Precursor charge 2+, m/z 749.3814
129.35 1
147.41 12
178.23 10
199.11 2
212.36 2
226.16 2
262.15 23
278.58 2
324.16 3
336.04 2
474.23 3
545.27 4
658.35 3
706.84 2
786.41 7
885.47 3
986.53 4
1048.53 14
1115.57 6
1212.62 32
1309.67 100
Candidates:
- STPPETVQLAPDSR (confidence 99%)
Molecular formula: C63H104N18O24
Theoretical neutral mass: 1496.7471 Da
Intensity explained: 80%
Bonds covered: 10 of 13
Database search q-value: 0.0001
Observed mass: 1496.748 Da
Stretches of unproven order: S1-T2, P11-D12, S13-R14
Assigned peaks: 262.15 = y2+, 474.23 = y4+, 545.27 = y5+, 658.35 = y6+, 786.41 = y7+, 885.47 = y8+, 986.53 = y9+, 1115.57 = y10+, 1212.62 = y11+, 1309.67 = y12+, 199.11 = int. TP, 324.16 = int. PPE

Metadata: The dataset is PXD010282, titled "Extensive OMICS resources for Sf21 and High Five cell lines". Species in the dataset: Spodoptera frugiperda and Trichoplusia ni. Conditions of this sample: strain: High Five; material: cells; extract: tryptic peptides, high pH reversed-phase prefractionated; method: MaxQuant Andromeda peak list, HCD FTMS. The protease used was trypsin. Processing: isotope clusters collapsed and converted to charge 1; other peaks left as measured.